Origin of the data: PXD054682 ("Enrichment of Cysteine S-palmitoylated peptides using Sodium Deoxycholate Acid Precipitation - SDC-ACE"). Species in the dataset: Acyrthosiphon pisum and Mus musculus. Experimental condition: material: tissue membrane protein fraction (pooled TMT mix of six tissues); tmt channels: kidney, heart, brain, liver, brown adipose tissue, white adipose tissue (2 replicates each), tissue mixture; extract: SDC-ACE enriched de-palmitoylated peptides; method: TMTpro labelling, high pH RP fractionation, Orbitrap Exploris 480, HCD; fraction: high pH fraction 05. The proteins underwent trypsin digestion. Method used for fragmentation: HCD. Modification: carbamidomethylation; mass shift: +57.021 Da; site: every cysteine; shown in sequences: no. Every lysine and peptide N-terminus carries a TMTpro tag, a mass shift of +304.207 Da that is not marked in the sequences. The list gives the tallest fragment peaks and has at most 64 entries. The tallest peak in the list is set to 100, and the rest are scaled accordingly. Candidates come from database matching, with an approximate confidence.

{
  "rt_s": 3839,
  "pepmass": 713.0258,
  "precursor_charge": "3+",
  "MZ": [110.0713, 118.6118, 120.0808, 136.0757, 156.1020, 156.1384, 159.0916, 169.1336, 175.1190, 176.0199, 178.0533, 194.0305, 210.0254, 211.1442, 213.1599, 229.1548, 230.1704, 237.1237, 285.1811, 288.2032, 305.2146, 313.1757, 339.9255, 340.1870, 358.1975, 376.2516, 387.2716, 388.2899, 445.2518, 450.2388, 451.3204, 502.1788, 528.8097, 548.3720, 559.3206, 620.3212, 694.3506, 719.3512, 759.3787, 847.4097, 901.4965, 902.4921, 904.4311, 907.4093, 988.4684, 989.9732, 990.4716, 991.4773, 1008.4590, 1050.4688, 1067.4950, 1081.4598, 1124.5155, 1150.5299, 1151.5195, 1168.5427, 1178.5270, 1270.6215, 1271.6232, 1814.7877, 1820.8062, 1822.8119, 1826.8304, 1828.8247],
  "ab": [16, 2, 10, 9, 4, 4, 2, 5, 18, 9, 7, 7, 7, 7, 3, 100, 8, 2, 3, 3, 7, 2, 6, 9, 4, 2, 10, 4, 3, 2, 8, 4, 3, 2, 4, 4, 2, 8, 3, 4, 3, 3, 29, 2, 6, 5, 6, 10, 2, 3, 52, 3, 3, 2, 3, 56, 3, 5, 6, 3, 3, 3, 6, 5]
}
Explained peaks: 120.0808 immonium F; 159.0916 immonium W; 175.1190 y1; 305.2146 whole tag; 376.2516 b1; 528.8097 y6++; 620.3212 b3; 759.3787 y9++; 1081.4598 b6
Putative peptide: AEDCWDKFTSNR
Posterior probability: 90%
Calculated monoisotopic mass: 2136.0555 Da
Mass error: +0.0 ppm
Matched intensity: 10%
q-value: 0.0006
Protein match: 4-hydroxybenzoate polyprenyltransferase, mitochondrial (Coq2, Q66JT7)
Location: 326-337
Species: Mus musculus
Precursor neutral mass: 2136.056 Da
Order not shown by the fragments: E2-D3, C4-D6, K7-N11